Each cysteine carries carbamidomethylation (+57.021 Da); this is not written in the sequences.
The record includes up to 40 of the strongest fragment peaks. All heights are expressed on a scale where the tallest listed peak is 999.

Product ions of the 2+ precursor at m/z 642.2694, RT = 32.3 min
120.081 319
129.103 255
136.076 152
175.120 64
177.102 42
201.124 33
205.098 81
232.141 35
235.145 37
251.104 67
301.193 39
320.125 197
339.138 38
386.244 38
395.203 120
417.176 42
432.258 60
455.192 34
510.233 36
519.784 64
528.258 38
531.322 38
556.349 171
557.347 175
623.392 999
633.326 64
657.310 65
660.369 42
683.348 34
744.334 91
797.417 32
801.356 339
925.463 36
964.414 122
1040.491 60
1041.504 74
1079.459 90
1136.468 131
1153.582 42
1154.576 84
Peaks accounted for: 175.12 y1, 232.14 y2, 395.20 y3, 510.23 y4, 744.33 y6, 801.36 y7, 964.41 y8, 1136.47 y10, 205.10 b2, 320.13 b3, 177.10 a2, 455.19 internal-YGSF, 120.08 immonium F, 136.08 immonium Y
Rank 1: FGDYGSFDYGR (almost certain, 99%)
Elemental formula: C59H74N14O19
Intensity explained: 39%
Backbone bonds with an ion: 9 of 10
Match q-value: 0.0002
Observed mass: 1282.524 Da
Order taken from the database: S6-F7

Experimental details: Proteolytic enzyme: trypsin. For these measurements the instrument was LTQ Orbitrap Elite and fragmentation was done by HCD.